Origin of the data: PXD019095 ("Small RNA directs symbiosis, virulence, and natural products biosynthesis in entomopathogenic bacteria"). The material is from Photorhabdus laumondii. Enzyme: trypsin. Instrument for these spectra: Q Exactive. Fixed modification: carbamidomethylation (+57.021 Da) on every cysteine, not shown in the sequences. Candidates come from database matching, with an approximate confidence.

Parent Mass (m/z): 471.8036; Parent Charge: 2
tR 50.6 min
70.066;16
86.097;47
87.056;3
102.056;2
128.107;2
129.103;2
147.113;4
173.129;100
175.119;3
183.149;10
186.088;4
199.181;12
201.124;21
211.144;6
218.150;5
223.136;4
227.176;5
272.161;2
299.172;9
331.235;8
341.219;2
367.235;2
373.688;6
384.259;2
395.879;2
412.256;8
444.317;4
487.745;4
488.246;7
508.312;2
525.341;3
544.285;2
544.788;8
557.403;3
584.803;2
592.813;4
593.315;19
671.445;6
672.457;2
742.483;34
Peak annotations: 86.10 imm(L/I), 87.06 imm(N), 129.10 y1-H2O, 147.11 y1, 173.13 a2, 186.09 internal-AN, 199.18 internal-LL-CO, 201.12 b2, 218.15 y2, 227.18 internal-LL, 272.16 b3, 299.17 internal-IAN, 331.24 y3, 341.22 internal-NLL, 412.26 internal-IANL, 444.32 y4, 557.40 y5, 671.45 y6, 672.46 y6 iso1, 742.48 y7
Match: SIANLLLAK
Assignment confidence: 99%
Elemental formula: C43H79N11O12
Intensity explained: 73%
Cleavages seen: 7 of 8
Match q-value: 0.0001
Taxon: Photorhabdus laumondii
Precursor neutral mass: 941.593 Da
Residues whose order the peaks leave open: S1-I2